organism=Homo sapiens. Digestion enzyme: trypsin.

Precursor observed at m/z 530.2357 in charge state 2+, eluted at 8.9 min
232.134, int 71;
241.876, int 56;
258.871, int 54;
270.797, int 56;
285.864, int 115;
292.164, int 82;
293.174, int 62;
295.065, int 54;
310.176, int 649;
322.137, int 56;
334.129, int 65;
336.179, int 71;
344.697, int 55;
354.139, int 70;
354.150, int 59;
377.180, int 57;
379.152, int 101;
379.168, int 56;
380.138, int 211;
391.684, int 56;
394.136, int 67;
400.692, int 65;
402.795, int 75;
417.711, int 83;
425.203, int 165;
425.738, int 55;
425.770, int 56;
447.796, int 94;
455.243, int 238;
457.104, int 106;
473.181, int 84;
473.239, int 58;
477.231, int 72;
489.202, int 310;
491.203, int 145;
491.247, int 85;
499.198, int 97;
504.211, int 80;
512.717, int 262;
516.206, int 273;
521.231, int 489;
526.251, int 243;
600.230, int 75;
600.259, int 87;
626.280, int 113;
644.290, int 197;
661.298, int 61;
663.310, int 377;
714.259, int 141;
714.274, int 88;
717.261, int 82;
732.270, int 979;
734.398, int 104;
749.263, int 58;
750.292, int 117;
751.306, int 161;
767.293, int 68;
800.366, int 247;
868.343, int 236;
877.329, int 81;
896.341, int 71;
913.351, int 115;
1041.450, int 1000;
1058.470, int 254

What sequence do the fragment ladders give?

The precursor appears at m/z 530.2357 with charge 2+; its neutral mass is 1058.457 Da.

The y series goes from the C-terminus, and its starting value is water plus a proton (19.018):
y2 310.176: +291.158 = perhaps K + Y (order unknown)
y3 425.203: +115.027 = D
y4 526.251: +101.048 = T
y5 663.310: +137.059 = H
y6 800.366: +137.056 = H
Beyond the last y ion, up to the whole peptide (MH+): 259.10 = perhaps C(+57.02) + V, or M + Q (order unknown)

b series from the N-terminal end, starting value H+ (1.007):
b(n) 750.292: +749.285 = unidentified residues
b(n) 913.351: +163.059 = Y
What remains between the final b ion and the whole peptide (MH+, less water)? 128.10 = K

Partial sequence: [259.10]HHTDYK.

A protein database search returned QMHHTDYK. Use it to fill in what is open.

Gap 259.10 -> QM (259.099)
The peptide's calculated mass is 1058.460 Da.

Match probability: 99%
Peak annotations:
310.176,y2
425.203,y3
526.251,y4
663.310,y5
800.366,y6
400.692,y6++
750.292,b6
913.351,b7
292.164,y2-H2O
391.684,y6-H2O++
379.152,b3-H2O
380.138,b3-NH3
516.206,b4-H2O
896.341,b7-NH3
521.231,parent-H2O++
354.139,internal-HTD
491.203,internal-HHTD